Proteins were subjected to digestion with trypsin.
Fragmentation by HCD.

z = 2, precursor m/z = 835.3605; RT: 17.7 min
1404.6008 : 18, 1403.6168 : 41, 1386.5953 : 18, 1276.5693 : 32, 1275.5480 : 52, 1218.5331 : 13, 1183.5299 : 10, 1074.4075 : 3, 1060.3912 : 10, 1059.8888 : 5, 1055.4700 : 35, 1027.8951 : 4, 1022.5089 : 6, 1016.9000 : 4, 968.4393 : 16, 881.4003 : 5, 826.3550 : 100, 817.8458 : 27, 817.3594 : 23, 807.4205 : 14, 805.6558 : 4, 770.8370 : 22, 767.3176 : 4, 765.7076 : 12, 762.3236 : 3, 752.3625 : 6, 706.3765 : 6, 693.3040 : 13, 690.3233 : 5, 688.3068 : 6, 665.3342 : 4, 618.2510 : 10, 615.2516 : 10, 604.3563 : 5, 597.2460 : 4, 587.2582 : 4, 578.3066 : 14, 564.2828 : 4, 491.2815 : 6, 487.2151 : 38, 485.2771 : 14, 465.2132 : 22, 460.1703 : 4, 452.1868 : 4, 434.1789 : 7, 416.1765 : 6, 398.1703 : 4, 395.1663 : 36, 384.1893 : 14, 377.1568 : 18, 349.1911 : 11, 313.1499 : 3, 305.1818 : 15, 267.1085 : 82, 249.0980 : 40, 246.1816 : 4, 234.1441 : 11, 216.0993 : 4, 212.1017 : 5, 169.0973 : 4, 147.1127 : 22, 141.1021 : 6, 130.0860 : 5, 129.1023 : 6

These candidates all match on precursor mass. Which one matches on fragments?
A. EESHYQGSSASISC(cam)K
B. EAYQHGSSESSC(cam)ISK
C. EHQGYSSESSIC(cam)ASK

C fits best.

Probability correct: 99%
Ion assignments: prec-H2O^2 826.3550, b2 267.1085, y12 1275.5480, y13 1403.6168, b2-H2O 249.0980, b3 395.1663, y10 1055.4700, y4 465.2132, y14^2 770.8370, y1 147.1127, b3-H2O 377.1568, y13-NH3 1386.5953, y9 968.4393, y3 305.1818, y5 578.3066, y13-H2O^2 693.3040, y11 1218.5331, y2 234.1441, b5 615.2516, b4-H2O 434.1789, y7 752.3625, y1-H2O 129.1023, y8 881.4003, y1-NH3 130.0860, y6 665.3342, a5 587.2582, b5-H2O 597.2460, b4 452.1868, b10-H2O 1074.4075, y14-NH3^2 762.3236